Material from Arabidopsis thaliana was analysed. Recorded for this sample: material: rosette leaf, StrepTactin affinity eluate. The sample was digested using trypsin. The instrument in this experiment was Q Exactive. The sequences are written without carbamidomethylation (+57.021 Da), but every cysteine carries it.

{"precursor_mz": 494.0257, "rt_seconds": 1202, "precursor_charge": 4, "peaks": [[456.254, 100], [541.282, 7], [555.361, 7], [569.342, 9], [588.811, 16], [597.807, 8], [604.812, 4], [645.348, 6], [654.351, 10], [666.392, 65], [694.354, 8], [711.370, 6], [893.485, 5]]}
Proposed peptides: {"VVHTEQKAVDSLPLPRPS": 0.90}
Chemical formula: C87H145N25O27; Error: -0.2 ppm; Matched intensity: 90%; Cleavages seen: 6 of 17; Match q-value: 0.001
Annotation: 456.254 [y4] | 569.342 [y5] | 588.811 [b11-H2O²⁺] | 597.807 [b11²⁺] | 645.348 [b12-H2O²⁺] | 654.351 [b12²⁺] | 666.392 [y6] | 694.354 [b6] | 893.485 [b8]